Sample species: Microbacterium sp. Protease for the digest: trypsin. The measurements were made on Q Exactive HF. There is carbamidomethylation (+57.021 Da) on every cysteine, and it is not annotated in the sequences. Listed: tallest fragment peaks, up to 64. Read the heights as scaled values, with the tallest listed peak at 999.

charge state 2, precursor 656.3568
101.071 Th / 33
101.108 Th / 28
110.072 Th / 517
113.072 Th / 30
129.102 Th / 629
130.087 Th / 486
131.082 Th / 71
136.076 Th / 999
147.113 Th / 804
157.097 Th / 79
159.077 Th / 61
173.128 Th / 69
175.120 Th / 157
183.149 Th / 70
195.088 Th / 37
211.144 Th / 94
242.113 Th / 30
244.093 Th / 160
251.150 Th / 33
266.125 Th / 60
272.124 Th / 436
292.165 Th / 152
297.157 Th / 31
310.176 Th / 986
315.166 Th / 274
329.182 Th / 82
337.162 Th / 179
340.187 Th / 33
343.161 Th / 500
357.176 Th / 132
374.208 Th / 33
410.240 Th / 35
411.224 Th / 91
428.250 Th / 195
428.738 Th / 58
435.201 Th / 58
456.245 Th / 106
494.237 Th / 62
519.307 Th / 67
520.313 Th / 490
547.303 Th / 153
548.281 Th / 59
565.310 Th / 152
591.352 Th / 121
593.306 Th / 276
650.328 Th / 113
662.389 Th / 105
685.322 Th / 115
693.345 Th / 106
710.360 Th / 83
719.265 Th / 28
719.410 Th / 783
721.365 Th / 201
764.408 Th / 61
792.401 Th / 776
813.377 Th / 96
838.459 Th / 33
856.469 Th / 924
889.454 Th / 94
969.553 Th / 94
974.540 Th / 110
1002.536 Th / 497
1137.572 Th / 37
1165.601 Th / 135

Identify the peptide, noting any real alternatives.
- VGDAIHGAAPIYK [firm]

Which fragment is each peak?
y1+ = 147.113 | y2+ = 310.176 | y4+ = 520.313 | y5+ = 591.352 | y6+ = 662.389 | y7+ = 719.410 | y8+ = 856.469 | y8++ = 428.738 | y9+ = 969.553 | b2+ = 157.097 | b3+ = 272.124 | b4+ = 343.161 | b5+ = 456.245 | b6+ = 593.306 | b6++ = 297.157 | b7+ = 650.328 | b8+ = 721.365 | b9+ = 792.401 | b10+ = 889.454 | b11+ = 1002.536 | b12+ = 1165.601 | y1-NH3+ = 130.087 | y2-H2O+ = 292.165 | a2+ = 129.102 | a4+ = 315.166 | a5+ = 428.250 | a6+ = 565.310 | a9+ = 764.408 | a11+ = 974.540 | PI-CO internal = 183.149 | HG internal = 195.088 | PI internal = 211.144 | GDA internal = 244.093 | IH internal = 251.150 | HGA internal = 266.125 | HGAA internal = 337.162 | GDAI internal = 357.176 | PIY internal = 374.208 | immonium K = 101.108 | immonium H = 110.072 | immonium Y = 136.076

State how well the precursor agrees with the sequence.
The calculated m/z equals 656.3564; accordingly, the error equals +0.6 ppm.